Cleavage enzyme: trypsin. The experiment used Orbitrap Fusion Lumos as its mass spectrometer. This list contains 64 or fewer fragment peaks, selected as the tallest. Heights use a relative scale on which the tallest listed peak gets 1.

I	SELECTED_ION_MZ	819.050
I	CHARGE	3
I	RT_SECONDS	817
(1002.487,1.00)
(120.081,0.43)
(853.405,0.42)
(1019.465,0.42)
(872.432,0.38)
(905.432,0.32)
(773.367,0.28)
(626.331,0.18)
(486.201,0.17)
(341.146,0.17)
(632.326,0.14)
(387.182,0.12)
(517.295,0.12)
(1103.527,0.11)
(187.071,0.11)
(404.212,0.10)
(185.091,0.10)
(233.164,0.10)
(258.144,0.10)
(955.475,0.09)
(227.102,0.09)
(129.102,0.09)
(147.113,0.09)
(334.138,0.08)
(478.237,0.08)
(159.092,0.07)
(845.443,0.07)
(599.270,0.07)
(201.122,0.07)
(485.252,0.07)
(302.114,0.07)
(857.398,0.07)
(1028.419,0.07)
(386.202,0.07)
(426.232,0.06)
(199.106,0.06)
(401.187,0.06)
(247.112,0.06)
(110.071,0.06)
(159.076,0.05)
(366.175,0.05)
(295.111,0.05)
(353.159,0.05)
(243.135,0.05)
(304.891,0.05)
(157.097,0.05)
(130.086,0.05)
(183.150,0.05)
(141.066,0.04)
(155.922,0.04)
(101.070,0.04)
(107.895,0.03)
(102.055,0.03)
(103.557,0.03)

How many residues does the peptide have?
Residue count: 20.

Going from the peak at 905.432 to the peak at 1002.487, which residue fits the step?
gap=97.055; residue=proline (P); residue mass=97.053

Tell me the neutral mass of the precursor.
Mass (neutral) 2454.128 Da, computed as (m/z − 1.00728) × 3.

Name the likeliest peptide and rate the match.
FIDHLM(ox)VM(ox)FGETPSWDLEQK (confident, 99%)

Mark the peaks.
101.070 immonium Q, 102.055 immonium E, 110.071 immonium H, 120.081 immonium F, 129.102 y1-H2O, 130.086 y1-NH3, 147.113 y1, 157.097 internal PS-CO, 159.076 internal GE-CO, 159.092 immonium W, 185.091 internal PS, 187.071 internal GE, 199.106 internal TP, 233.164 a2, 243.135 internal LE, 247.112 internal M(ox)V, 258.144 y2-NH3, 295.111 internal M(ox)F, 302.114 internal WD, 334.138 internal FGE, 366.175 internal IDH, 386.202 y3-H2O, 387.182 b6^2, 401.187 y6-NH3^2, 404.212 y3, 486.201 internal PSWD, 517.295 y4, 626.331 b5, 632.326 y5, 773.367 b6, 872.432 b7, 905.432 y7, 1002.487 y8, 1019.465 b8, 1103.527 y9

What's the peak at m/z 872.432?
m/z: 872.432 | Ion: b7 | Description: the first 7 residues (FIDHLMV), charge 1+

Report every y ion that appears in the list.
y1, y3, y4, y5, y7, y8 and y9.

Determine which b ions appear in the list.
b5, b6, b7 and b8.